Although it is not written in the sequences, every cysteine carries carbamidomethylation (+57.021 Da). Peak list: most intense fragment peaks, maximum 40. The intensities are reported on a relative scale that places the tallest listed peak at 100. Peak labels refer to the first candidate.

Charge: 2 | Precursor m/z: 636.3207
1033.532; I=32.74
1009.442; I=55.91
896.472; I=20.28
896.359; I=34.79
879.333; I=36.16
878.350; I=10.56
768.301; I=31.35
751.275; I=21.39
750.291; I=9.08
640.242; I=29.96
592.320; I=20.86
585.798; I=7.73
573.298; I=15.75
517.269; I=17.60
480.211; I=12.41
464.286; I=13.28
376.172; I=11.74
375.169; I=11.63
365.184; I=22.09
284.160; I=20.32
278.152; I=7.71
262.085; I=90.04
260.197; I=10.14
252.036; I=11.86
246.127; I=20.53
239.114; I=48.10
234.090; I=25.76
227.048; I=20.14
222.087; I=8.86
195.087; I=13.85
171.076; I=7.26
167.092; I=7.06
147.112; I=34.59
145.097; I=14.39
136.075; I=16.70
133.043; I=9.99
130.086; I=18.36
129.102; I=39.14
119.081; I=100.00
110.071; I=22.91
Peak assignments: y(1)+ +K (147.112), y(2)+ +L (260.197), y(8)+ (896.472), y(9)+ +H (1033.532), y(9)++ (517.269), y(10)++ +H (585.798), b(2)+ +TH (239.114), b(3)+ +H (376.172), y(1)-H2O+ (129.102), y(1)-NH3+ (130.086), Imm-H (110.071), Imm-Y (136.075)
ID: THHN(deam)AVTSYLK
Est. probability: 0.90
Modified residues: deamidation on N4; Formula: C56H86N16O18; Calculated mass: 1270.6306 Da; Precursor error: -2.9 ppm; Bonds covered: 5 of 10; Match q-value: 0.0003; Source protein: Glycinin G4 (GY4, P02858); Protein positions: 504-514; Taxon: Glycine max; Stretches of unproven order: N4-Y9

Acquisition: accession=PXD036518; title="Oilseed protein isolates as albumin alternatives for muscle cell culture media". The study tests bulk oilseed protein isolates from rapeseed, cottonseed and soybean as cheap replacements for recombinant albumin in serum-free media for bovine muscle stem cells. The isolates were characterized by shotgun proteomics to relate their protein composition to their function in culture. Proteolysis was carried out with trypsin. The measurements used Orbitrap Exploris 480 as the mass spectrometer and HCD for fragmentation.